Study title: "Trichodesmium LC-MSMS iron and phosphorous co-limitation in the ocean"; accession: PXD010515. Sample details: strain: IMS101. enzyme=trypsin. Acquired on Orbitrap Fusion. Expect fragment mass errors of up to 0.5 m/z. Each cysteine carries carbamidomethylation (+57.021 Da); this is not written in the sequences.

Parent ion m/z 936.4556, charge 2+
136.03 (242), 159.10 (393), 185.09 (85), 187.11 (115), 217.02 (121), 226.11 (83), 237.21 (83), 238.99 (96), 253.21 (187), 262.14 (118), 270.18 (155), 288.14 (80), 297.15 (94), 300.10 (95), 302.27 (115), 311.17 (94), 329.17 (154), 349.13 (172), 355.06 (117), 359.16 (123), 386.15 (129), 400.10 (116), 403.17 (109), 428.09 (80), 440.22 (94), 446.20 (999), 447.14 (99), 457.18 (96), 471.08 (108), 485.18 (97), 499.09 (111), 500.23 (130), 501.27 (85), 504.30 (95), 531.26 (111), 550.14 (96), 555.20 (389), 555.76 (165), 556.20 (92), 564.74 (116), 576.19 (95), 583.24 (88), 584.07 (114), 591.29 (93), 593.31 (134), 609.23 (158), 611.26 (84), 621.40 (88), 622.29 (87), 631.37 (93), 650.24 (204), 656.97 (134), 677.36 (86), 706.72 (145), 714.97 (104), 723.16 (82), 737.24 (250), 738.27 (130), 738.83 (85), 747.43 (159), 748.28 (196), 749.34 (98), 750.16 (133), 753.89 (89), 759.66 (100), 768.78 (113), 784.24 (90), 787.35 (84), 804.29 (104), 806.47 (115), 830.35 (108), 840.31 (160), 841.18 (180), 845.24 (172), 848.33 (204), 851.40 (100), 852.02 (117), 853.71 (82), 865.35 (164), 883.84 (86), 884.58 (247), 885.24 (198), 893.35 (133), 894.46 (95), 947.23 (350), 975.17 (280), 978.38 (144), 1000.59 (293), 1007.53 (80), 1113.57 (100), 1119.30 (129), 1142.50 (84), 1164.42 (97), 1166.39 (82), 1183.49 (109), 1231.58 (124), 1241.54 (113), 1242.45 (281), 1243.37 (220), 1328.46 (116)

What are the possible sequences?
* SVDTNLTYLQSGFPSDK | very strong

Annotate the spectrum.
Y immonium 136.03, a2 159.10, b2 187.11, y2 262.14, y3 349.13, b4 403.17, y4-18 428.09, y4 446.20, y4 M+1 447.14, b5-18 499.09, b5-17 500.23, y5-17 576.19, y5 593.31, y6 650.24, y7 737.24, y7 M+1 738.27, y8-17 848.33, y8 865.35, y9 978.38, b9 1007.53, y11 1242.45, y11 M+1 1243.37

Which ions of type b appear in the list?
b2, b4 and b9.